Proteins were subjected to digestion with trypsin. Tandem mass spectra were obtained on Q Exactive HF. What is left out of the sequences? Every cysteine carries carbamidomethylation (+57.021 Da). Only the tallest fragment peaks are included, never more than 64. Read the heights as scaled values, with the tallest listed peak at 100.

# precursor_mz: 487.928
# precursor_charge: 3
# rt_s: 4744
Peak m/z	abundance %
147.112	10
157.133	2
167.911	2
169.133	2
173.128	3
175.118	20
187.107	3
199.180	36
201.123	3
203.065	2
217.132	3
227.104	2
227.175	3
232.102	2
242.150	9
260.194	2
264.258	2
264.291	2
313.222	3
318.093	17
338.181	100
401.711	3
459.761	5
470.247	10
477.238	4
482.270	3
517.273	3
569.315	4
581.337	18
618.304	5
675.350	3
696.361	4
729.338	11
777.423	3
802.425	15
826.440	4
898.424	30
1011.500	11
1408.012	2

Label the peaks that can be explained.
175.12 (y1), 338.18 (y2), 227.10 (y3^2), 459.76 (y7^2), 517.27 (y8^2), 618.30 (y10^2), 227.18 (b2), 802.43 (y6-NH3), 401.71 (y6-NH3^2), 199.18 (a2), 173.13 (int LS-CO), 201.12 (int LS), 203.07 (int SD), 318.09 (int SDD), 482.27 (int PIRD)

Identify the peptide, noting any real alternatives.
1) ILSDDVPIRDYR (confidence 0.99)

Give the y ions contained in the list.
y1, y2, y3, y7, y8 and y10.

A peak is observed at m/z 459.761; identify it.
The signal at m/z 459.761 is annotated y7^2: the last 7 residues (VPIRDYR), charge 2+.